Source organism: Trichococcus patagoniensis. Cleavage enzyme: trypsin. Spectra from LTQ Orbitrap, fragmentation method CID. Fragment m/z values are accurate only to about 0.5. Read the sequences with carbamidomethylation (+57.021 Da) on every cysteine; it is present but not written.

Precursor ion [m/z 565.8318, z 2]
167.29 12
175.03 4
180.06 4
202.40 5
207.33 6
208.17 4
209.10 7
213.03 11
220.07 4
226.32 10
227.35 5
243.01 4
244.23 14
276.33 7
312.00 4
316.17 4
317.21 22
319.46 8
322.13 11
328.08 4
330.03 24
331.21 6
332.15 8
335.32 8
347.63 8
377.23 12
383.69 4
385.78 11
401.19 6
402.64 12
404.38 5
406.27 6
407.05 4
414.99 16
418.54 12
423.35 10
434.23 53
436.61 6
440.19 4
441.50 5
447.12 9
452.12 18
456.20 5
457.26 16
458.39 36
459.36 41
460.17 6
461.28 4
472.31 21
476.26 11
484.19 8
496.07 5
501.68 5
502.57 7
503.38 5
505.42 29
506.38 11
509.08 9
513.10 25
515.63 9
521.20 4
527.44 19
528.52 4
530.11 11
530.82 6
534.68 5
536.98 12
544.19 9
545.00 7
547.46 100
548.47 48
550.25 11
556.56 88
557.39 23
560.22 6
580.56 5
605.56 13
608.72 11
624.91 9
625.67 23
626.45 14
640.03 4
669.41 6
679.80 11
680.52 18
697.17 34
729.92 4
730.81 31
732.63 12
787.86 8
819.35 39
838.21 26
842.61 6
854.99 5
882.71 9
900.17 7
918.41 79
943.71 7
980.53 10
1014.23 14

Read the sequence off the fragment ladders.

The precursor m/z of 565.8318 at charge 2+ translates to a neutral mass of 1129.649 Da.

Reading the y ions from the C-terminus, with water plus a proton (19.018) as the start:
y1 175.03: +156.01 = R
y3 377.23: +202.20 = tentatively A + M, or D + S, or T + T, order unknown
y4 434.23: +57.00 = G
y5 505.42: +71.19 = A
y 819.35: +313.93 = tentatively K/Q + W, order unknown
y 918.41: +99.06 = V
The gap from the last y ion to the whole peptide (MH+) is 212.25, which corresponds to tentatively D + P, or L/I + V, order unknown

b series | from N-terminus | start H+ (1.007):
b2 213.03: +212.02 = tentatively D + P, or L/I + V, order unknown
b 513.10: +300.07 = tentatively H + Y, or N + W, order unknown
b 697.17: +184.07 = tentatively A + L/I, or P + S, order unknown

Across the two ladders, b 513.10 to the complement of y 819.35: 200.79 = tentatively N + S, order unknown
Across the two ladders, b 513.10 to the complement of y 505.42: 113.14 = L/I

Sequence with mass gaps: [gap 212.02]V[gap 200.79]LAG[gap 202.20]R. L is written for L/I.

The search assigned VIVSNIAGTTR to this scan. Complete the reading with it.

The gap of 212.02 is VI, calculated 212.152.
The gap of 200.79 is SN, calculated 201.075.
The gap of 202.20 is TT, calculated 202.095.
Calculated mass 1129.646 Da; observed 1129.649 Da.

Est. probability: 0.99
Ion assignments: {"y1": 175.03, "b2": 213.03, "y3": 377.23, "y4": 434.23, "y5": 505.42, "y5 13C": 506.38, "b5": 513.10, "precursor-18(2+)": 556.56, "b7": 697.17, "y8": 819.35, "y9": 918.41}